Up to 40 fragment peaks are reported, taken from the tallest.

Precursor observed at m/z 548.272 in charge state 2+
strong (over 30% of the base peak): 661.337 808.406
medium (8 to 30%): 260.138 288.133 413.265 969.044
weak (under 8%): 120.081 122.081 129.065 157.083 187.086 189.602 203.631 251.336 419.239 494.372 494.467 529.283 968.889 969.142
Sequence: TWFNQPFR
ID confidence: 90%
Mods: none | Chemical formula: C53H70N14O12 | Theoretical neutral mass: 1094.5298 Da | Bonds covered: 3 of 7 | Protein: Ribosomal protein L13 (SS50377_18978, V6LAZ2) | Protein positions: 26-33 | Observed mass: 1094.529 Da | Residues whose order the peaks leave open: T1-W2, N4-Q5, P6-R8
Fragment assignments: y6 = 808.406 | y5 = 661.337 | a2 = 260.138 | b2 = 288.133 | y3 = 419.239 | immonium F = 120.081

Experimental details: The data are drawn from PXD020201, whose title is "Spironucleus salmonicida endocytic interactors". Organism of origin: Spironucleus salmonicida. Experimental condition: extract: native anti-HA co-immunoprecipitation eluate. Cleavage enzyme: trypsin. Instrument = Orbitrap Fusion Lumos.